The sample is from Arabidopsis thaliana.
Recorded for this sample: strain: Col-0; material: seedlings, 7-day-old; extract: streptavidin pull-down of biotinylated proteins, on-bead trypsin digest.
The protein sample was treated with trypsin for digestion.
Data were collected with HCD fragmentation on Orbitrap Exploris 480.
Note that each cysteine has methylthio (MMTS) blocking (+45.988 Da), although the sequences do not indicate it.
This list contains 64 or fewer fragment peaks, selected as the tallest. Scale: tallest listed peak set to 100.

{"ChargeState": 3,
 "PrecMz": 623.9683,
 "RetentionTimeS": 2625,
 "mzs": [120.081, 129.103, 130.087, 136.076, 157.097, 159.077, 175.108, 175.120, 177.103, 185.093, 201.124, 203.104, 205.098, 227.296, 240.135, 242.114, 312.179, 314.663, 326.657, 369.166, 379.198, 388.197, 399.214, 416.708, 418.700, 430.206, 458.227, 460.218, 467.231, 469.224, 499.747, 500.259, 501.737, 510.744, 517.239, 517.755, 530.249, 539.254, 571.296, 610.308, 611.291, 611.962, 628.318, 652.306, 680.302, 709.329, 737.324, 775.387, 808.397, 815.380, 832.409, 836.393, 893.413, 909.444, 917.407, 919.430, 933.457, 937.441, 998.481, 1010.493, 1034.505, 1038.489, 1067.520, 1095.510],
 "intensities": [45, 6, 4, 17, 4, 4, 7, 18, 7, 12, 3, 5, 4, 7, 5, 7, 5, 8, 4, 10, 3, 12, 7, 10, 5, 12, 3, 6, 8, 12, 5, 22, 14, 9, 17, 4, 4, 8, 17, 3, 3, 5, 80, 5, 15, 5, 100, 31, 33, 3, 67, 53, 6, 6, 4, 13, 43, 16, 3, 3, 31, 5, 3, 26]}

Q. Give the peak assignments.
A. 120.081 immonium F; 129.103 internal GV-CO; 136.076 immonium Y; 157.097 internal GV; 159.077 internal GT; 175.108 internal TT-CO; 175.120 y1; 177.103 internal GF-CO; 185.093 internal TT-H2O; 201.124 internal VT; 203.104 internal TT; 205.098 internal GF; 312.179 y2; 314.663 y6 2+; 369.166 b7 2+; 388.197 y7 2+; 399.214 y3; 416.708 y8 2+; 418.700 b8 2+; 430.206 b4; 458.227 y9-H2O 2+; 460.218 b9-H2O 2+; 467.231 y9 2+; 469.224 b9 2+; 500.259 y4; 510.744 b10-H2O 2+; 517.239 b5; 517.755 y10 2+; 539.254 b11-H2O 2+; 571.296 y5; 610.308 y6-H2O; 611.291 y6-NH3; 628.318 y6; 652.306 a6; 680.302 b6; 709.329 a7; 737.324 b7; 775.387 y7; 808.397 a8; 815.380 y8-NH3; 832.409 y8; 836.393 b8; 909.444 a9; 919.430 b9-H2O; 933.457 y9; 937.441 b9; 1010.493 a10; 1034.505 y10; 1038.489 b10; 1067.520 a11; 1095.510 b11

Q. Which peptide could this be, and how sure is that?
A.
1. RGTDSYGVTTGFGATSHR - secure, 99%

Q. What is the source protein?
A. Phenylalanine ammonia-lyase 4 (PAL4, Q9SS45), residues 94 to 111 (shared; other genes: 2).

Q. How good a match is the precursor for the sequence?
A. The m/z should be 623.9661 in theory, so the error is +3.5 ppm.

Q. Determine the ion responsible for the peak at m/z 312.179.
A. The annotation at m/z 312.179 is y2, which stands for the last 2 residues (HR), charge 1+.

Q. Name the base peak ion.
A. The peak at m/z 737.324 is b7: the first 7 residues (RGTDSYG), charge 1+.